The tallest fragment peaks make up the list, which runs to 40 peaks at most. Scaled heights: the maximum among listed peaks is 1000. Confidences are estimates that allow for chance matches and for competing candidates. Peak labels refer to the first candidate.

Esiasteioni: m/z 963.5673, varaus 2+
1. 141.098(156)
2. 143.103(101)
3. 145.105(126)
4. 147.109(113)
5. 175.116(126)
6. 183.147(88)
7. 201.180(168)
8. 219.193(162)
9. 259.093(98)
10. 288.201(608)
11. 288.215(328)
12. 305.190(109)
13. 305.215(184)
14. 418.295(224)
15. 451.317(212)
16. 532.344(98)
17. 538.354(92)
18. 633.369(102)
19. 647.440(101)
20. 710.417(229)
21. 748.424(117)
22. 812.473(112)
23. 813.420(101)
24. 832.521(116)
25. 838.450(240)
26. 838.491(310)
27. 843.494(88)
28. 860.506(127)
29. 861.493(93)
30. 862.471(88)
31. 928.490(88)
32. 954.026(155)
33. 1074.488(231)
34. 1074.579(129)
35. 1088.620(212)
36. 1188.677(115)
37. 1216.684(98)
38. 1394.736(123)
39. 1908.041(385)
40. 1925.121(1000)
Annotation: 175.116 (y1); 288.201 (y2); 710.417 (y6); 838.491 (y8); 1394.736 (y13); 418.295 (b1); 532.344 (b2); 860.506 (b5); 1088.620 (b7); 1216.684 (b9); 843.494 (b5-NH3); 832.521 (a5); 1188.677 (a9)
Rank 1: (itraq8)-LNTNLIDGAPPLDIR
Estimated confidence: 99%
Chemical formula: C78[13C]7H144N23[15N]O26
Matched intensity: 34%
Bonds covered: 7 of 14
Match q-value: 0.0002
Measured neutral mass: 1925.120 Da

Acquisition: The sample was prepared from Arachis hypogaea. Sample details: run type: fraction series; material: shell; extract: high-pH reversed-phase peptide fraction; itraq channels: mixed treatment conditions. Protease: trypsin. The experiment used TripleTOF 5600 as its mass spectrometer.